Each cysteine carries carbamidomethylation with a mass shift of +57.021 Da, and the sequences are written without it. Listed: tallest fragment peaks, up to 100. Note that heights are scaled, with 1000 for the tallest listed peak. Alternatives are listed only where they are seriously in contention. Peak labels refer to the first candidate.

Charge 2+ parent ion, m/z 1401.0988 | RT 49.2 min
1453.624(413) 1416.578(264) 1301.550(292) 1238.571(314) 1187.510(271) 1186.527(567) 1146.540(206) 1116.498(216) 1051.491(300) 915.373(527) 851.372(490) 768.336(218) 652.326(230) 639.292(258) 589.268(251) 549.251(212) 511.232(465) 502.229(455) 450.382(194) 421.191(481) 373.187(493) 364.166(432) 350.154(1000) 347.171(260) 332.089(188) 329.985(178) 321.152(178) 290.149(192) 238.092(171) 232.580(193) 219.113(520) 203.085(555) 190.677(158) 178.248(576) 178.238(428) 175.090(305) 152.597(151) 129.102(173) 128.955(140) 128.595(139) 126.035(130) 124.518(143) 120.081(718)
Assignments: 364.166 y3 +GCK, 511.232 y4 +F, 639.292 y5 +Q, 768.336 y6 +E, 915.373 y7 +M(ox), 1186.527 y10 +ATV, 1301.550 y11 +D, 1416.578 y12 +D, 203.085 b2 +MA, 350.154 b3 +F, 421.191 b4 +A, 549.251 b5 +Q, 129.102 y1-H2O, 851.372 y7-CH4SO, 1051.491 y9-CH4SO, 1453.624 y13-CH4SO, 175.090 a2, 219.113 internal-AF, 290.149 internal-AFA, 347.171 internal-FAQ, 373.187 internal-QPF, 502.229 internal-PFQE, 120.081 F immonium
Best hit: MAFAQPFQESFTDDATVM(ox)EQFGCK
Certainty: 99%
Not ruled out: nothing close
Chemical formula: C122H177N29O41S3
Calculated mass: 2800.1819 Da
Precursor mass error: +0.4 ppm
Intensity explained: 68%
Bonds covered: 12 of 23
Precursor neutral mass: 2800.183 Da
Residues the ladder does not order: M1-A2, P6-T12, A15-V17, G22-K24

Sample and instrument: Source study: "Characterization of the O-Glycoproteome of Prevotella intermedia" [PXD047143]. Sample source (organism): Prevotella intermedia ATCC 25611 = DSM 20706. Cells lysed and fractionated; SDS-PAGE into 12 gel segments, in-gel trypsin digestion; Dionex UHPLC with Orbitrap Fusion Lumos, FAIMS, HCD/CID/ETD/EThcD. Recorded for this sample: strain: ATCC 25611. Proteins were digested with trypsin. Fragment spectra were generated by HCD and measured on Orbitrap Fusion Lumos.